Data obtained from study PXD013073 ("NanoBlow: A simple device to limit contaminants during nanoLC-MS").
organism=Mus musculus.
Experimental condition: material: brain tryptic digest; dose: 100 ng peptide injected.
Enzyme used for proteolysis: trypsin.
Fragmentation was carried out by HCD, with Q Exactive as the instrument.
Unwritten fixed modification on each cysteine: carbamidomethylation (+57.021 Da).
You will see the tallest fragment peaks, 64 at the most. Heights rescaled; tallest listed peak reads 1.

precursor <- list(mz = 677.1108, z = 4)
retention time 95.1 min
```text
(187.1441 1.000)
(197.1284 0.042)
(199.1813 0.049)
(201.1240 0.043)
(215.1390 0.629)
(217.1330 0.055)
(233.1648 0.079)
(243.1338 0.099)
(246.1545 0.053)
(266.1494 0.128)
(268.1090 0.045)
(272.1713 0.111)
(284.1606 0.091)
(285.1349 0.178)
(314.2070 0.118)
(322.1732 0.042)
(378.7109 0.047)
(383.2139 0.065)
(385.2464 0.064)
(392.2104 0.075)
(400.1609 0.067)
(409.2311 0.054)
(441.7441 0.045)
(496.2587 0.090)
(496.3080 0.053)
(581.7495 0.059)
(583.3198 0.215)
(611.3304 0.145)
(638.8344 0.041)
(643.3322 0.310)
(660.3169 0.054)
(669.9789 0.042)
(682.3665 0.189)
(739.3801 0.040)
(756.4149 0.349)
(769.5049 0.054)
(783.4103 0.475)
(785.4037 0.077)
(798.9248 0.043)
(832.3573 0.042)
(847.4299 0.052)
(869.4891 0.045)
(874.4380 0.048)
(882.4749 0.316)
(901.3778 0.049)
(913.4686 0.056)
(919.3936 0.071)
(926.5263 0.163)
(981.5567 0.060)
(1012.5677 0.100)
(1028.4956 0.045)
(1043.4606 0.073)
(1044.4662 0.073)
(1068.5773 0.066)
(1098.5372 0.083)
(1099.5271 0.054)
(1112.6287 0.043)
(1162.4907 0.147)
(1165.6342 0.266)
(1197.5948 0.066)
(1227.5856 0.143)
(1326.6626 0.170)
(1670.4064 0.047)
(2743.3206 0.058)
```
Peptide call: TLVALFTDHQWVEPSVVTADLHAR (prob. 99%)
Precursor error: +6.2 ppm; Bond coverage: 13 of 23; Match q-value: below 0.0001; Order not fixed by the main ion series: T1-L2, L5-E13, A23-R24
Explained peaks: 187.1441 is a(2); 215.1390 is b(2); 783.4103 is y(7); 882.4749 is y(8); 1165.6342 is y(11); 583.3198 is y(11)++; 682.3665 is y(6); 611.3304 is y(5); 266.1494 is internal-PSV-H2O; 314.2070 is b(3); 284.1606 is internal-PSV; 392.2104 is y(7)++; 1068.5773 is y(10); 383.2139 is y(3); 385.2464 is b(4); 981.5567 is y(9); 246.1545 is y(2); 496.3080 is y(4); 441.7441 is y(8)++; 201.1240 is internal-VT; 197.1284 is b(2)-H2O; 638.8344 is y(12)-H2O++